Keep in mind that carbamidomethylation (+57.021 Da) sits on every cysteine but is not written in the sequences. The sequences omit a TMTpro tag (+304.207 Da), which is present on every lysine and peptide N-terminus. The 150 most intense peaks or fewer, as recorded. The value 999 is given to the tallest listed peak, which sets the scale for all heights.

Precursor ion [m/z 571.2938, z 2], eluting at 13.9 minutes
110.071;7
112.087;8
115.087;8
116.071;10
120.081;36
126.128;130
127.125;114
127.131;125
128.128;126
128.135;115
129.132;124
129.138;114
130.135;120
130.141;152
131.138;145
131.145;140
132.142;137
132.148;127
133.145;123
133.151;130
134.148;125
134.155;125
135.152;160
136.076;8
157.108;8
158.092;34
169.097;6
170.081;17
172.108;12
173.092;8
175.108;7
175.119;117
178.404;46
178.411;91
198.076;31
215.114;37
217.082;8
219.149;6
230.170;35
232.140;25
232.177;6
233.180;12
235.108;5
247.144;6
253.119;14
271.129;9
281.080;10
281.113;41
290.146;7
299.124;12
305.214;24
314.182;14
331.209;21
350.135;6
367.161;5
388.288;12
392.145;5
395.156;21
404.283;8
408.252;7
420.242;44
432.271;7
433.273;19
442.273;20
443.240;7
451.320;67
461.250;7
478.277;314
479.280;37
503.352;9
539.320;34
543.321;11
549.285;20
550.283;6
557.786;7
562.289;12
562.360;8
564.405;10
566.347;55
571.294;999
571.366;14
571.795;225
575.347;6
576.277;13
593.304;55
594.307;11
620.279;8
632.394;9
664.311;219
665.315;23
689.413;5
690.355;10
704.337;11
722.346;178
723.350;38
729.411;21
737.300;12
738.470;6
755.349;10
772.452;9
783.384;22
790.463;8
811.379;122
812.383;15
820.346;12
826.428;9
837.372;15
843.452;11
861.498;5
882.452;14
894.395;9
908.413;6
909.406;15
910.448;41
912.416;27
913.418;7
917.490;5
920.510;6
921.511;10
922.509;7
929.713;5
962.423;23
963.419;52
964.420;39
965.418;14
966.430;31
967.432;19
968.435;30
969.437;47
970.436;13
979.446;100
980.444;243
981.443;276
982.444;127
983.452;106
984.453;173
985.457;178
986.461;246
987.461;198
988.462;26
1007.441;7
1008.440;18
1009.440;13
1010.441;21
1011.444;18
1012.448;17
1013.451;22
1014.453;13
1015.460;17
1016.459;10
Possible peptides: {"DEDFVGR": "99%"}
Mods: only the fixed ones
Molecular formula: C43[13C]7H77N11[15N]2O17
Calculated mass: 1140.5736 Da
Precursor error: -0.5 ppm
Intensity explained: 62%
Protein: NEDD4 family-interacting protein 1 (NDFIP1, Q9BT67)
Assigned peaks: immonium R-17 (112.087), immonium F (120.081), tag reporter (126.128), tag reporter (127.125), tag reporter (127.131), tag reporter (128.128), tag reporter (128.135), tag reporter (129.132), tag reporter (129.138), tag reporter (130.135), tag reporter (130.141), tag reporter (131.138), tag reporter (131.145), tag reporter (132.142), tag reporter (132.148), tag reporter (133.145), tag reporter (133.151), tag reporter (134.148), tag reporter (134.155), tag reporter (135.152), y1-18 (157.108), y1-17 (158.092), y1 (175.119), y2-17 (215.114), y2 (232.140), tag ion (305.214), y3-17 (314.182), y3 (331.209), EDF internal (392.145), b1 (420.242), y4-17 (461.250), y4 (478.277), y4 13C (479.280), b2 (549.285), b2 13C (550.283), prec-18^2 (562.289), prec^2 (571.294), prec^2 13C (571.795), y5-17 (576.277), y5 (593.304), y5 13C (594.307), b3 (664.311), b3 13C (665.315), y6-18 (704.337), y6 (722.346), y6 13C (723.350), a4 (783.384), b4 (811.379), b4 13C (812.383), a5 (882.452), b5 (910.448)

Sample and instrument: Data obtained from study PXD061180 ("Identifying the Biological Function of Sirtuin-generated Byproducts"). Source species: Homo sapiens. Digestion enzyme: trypsin. Recorded with HCD fragmentation (instrument: Orbitrap Fusion Lumos).